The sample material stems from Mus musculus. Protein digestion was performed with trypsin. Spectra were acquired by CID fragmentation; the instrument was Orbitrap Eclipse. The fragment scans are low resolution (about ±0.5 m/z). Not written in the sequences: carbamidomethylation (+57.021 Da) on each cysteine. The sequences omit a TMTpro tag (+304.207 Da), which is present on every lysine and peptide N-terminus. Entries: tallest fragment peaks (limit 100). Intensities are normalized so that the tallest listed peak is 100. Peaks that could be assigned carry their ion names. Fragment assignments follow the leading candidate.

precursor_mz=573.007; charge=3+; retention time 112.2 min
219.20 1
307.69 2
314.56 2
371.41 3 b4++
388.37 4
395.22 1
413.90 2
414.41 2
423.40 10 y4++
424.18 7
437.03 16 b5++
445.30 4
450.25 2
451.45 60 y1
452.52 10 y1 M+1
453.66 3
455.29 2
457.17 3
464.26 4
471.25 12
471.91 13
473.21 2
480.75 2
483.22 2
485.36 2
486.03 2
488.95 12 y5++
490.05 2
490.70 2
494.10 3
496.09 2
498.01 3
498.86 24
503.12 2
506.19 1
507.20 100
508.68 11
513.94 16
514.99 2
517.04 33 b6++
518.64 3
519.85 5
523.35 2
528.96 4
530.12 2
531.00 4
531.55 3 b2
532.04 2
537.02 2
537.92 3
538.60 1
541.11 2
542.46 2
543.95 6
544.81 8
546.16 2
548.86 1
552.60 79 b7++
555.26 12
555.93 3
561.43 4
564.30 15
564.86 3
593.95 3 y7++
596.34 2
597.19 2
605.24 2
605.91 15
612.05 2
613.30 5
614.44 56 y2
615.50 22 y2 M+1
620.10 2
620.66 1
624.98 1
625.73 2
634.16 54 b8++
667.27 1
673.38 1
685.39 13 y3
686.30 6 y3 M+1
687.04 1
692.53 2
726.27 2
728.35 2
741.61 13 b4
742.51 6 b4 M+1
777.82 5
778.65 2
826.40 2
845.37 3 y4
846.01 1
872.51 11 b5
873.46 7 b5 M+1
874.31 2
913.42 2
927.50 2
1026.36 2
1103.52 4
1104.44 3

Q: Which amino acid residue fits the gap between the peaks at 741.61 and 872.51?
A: That is a gap of 130.90, so it matches methionine (M) (residue mass 131.04).

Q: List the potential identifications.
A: LLPIMCAYK - 99%

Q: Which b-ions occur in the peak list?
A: b2, b4, b5, b6, b7 and b8.

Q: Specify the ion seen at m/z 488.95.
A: m/z 488.95 is labelled y5++, which refers to the last 5 residues (MCAYK), charge 2+.

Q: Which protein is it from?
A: Membrane-associated phosphatidylinositol transfer protein 2 (Pitpnm2, Q6ZPQ6), residues 184 to 192.